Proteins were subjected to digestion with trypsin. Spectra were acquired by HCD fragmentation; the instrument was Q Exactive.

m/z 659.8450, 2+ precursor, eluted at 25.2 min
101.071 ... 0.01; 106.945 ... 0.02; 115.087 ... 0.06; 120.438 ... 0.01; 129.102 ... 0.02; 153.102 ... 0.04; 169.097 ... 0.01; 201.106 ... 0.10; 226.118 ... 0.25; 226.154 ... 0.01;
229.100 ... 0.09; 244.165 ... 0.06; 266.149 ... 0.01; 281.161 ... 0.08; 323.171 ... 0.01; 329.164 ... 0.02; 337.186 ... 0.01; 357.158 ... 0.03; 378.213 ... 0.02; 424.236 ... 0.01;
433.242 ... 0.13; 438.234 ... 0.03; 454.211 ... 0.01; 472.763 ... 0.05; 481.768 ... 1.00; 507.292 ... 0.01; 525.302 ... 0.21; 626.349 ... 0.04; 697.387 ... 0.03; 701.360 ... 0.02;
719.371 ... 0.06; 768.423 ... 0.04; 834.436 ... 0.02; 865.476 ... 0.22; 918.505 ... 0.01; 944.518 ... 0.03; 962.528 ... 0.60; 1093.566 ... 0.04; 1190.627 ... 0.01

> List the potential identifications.
GAPMPPAATPPSPK - 0.99

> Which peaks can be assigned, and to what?
a2 = 101.07, y1-H2O = 129.10, AP internal = 169.10, PM-CO internal = 201.11, b3 = 226.12, y2-H2O = 226.15, PM internal = 229.10, y2 = 244.17, PPA internal = 266.15, a4 = 329.16, PPAA internal = 337.19, b4 = 357.16, y9-H2O^2 = 424.24, y9^2 = 433.24, PPAAT internal = 438.23, b5 = 454.21, y10-H2O^2 = 472.76, y10^2 = 481.77, y5-H2O = 507.29, y5 = 525.30, y6 = 626.35, y7 = 697.39, y8 = 768.42, y9 = 865.48, y10-H2O = 944.52, y10 = 962.53, y11 = 1093.57, y12 = 1190.63